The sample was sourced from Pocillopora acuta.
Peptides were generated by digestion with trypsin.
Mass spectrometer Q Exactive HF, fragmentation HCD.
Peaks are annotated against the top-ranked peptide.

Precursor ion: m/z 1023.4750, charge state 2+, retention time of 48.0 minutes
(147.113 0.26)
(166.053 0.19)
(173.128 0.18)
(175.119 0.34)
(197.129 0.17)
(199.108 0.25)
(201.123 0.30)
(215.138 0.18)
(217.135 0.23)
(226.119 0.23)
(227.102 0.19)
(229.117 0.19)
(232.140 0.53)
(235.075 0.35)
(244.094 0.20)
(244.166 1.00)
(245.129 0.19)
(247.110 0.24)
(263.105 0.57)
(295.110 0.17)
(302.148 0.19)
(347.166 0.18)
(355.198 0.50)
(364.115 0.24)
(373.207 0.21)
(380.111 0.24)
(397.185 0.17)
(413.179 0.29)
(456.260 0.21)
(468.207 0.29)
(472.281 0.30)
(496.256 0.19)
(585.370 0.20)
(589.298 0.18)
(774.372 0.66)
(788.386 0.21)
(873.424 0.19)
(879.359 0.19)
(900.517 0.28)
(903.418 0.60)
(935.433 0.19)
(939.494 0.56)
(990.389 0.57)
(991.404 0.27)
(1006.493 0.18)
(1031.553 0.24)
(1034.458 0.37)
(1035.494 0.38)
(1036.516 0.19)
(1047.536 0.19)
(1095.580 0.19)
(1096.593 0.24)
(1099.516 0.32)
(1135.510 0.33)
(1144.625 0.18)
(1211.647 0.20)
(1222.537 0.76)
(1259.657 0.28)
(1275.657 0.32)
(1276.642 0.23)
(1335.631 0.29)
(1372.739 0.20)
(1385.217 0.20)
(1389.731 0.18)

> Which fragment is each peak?
244.166 y2; 355.198 y3-H2O; 235.075 b2; 472.281 y4; 1259.657 y11; 900.517 y8; 147.113 y1; 364.115 b3; 1031.553 y9; 373.207 y3; 585.370 y5; 1372.739 y12; 1144.625 y10

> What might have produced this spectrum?
SM(ox)EYM(ox)IDLMSDIIVEPK (prob. 99%)

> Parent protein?
Choloylglycine hydrolase/NAAA C-terminal domain-containing protein (PMEA_00025239, A0AAU9XLN9, Pocillopora meandrina), residues 37 to 53.

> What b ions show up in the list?
b2 and b3.